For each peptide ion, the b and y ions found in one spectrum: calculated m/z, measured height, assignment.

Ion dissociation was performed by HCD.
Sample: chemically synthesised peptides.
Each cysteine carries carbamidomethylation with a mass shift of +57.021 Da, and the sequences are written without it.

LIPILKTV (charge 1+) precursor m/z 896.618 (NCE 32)
219.134; 30 (y2)
227.175; 150 (b2)
324.228; 1000 (b3)
347.229; 310 (y3)
437.312; 390 (b4)
460.313; 190 (y4)
550.396; 140 (b5)
573.397; 20 (y5)
670.450; 780 (y6)
678.491; 40 (b6)
779.539; 200 (b7)
783.534; 20 (y7)

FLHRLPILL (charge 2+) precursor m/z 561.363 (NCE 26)
132.102; 80 (y1)
245.186; 390 (y2)
261.160; 80 (b2)
334.206; 60 (b5^2)
382.732; 160 (b6^2)
398.219; 80 (b3)
431.287; 600 (y7^2)
439.274; 790 (b7^2)
455.323; 140 (y4)
487.829; 90 (y8^2)
495.816; 1000 (b8^2)
554.320; 110 (b4)
568.407; 60 (y5)
667.404; 230 (b5)
724.508; 150 (y6)
764.457; 30 (b6)
861.567; 350 (y7)
877.541; 620 (b7)
990.625; 160 (b8)

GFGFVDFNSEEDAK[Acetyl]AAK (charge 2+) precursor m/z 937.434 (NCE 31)
147.113; 130 (y1)
205.097; 530 (b2)
218.150; 140 (y2)
262.119; 670 (b3)
289.187; 290 (y3)
409.187; 250 (b4)
459.293; 340 (y4)
508.255; 60 (b5)
530.330; 380 (y5)
623.282; 40 (b6)
645.357; 310 (y6)
774.399; 240 (y7)
903.442; 200 (y8)
990.474; 540 (y9)
1104.517; 580 (y10)
1251.585; 410 (y11)
1366.612; 1000 (y12)
1465.681; 380 (y13)

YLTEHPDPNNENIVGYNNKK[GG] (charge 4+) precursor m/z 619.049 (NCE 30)
261.156; 70 (y1)
277.155; 190 (b2)
378.202; 20 (b3)
389.251; 120 (y2)
390.704; 70 (y5^2)
419.214; 60 (y6^2)
428.695; 20 (b7^2)
468.749; 150 (y7^2)
503.294; 130 (y3)
507.245; 10 (b4)
534.243; 60 (b9^2)
578.280; 20 (y14^3)
591.265; 170 (b10^2)
617.337; 220 (y4)
644.304; 70 (b5)
655.786; 300 (b11^2)
712.807; 290 (b12^2)
738.347; 20 (b19^3)
769.350; 110 (b13^2)
780.400; 240 (y5)
809.403; 40 (y13^2)
837.421; 1000 (y6)
847.394; 20 (b15^2)
856.384; 120 (b7)
915.442; 10 (y15^2)
936.490; 410 (y7)
953.436; 10 (b8)
1049.574; 30 (y8)
1067.479; 70 (b9)
1163.617; 20 (y9)
1181.522; 40 (b10)
1310.565; 50 (b11)
1424.608; 60 (b12)

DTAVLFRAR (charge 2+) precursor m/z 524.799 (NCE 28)
175.119; 120 (y1)
217.082; 50 (b2)
246.156; 30 (y2)
288.119; 110 (b3)
331.708; 30 (y5^2)
381.243; 30 (y6^2)
387.187; 100 (b4)
402.257; 20 (y3)
416.761; 120 (y7^2)
467.285; 1000 (y8^2)
500.271; 20 (b5)
549.326; 70 (y4)
662.410; 130 (y5)
761.478; 40 (y6)
803.441; 30 (b7)
832.515; 30 (y7)
874.478; 80 (b8)